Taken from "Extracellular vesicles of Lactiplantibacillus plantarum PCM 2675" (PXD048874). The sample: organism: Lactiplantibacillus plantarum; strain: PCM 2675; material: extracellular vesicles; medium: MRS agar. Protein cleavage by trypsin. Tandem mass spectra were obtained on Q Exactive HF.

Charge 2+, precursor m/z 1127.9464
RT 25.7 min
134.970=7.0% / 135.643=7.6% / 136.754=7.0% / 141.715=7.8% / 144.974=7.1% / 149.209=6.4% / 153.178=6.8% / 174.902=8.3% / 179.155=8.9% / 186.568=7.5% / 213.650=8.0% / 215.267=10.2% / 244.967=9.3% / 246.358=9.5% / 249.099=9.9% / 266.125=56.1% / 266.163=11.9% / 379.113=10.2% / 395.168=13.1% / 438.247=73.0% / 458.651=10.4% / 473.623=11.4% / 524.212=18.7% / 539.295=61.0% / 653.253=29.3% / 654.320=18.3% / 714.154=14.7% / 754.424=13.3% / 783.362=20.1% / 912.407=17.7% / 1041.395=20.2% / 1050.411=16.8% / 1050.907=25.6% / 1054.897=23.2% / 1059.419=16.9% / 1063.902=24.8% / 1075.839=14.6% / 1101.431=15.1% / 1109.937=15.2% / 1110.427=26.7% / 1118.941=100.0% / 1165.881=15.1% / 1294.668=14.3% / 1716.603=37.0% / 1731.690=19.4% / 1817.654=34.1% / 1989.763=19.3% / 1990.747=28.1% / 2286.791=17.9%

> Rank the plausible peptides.
HQEEESETEEDEEDTPGHK, probability 99%

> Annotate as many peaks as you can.
249.099: b2-NH3
266.125: b2
266.163: y2-H2O
395.168: b3
438.247: y4
524.212: b4
539.295: y5
653.253: b5
654.320: y6
783.362: y7
912.407: y8
1050.411: y18-H2O++
1050.907: y18-NH3++
1054.897: b18++
1059.419: y18++
1118.941: precursor-H2O++
1716.603: b14
1731.690: y15
1817.654: b15
1989.763: y17

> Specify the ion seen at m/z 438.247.
The ion y4 gives the peak at m/z 438.247; it corresponds to the last 4 residues (PGHK), charge 1+.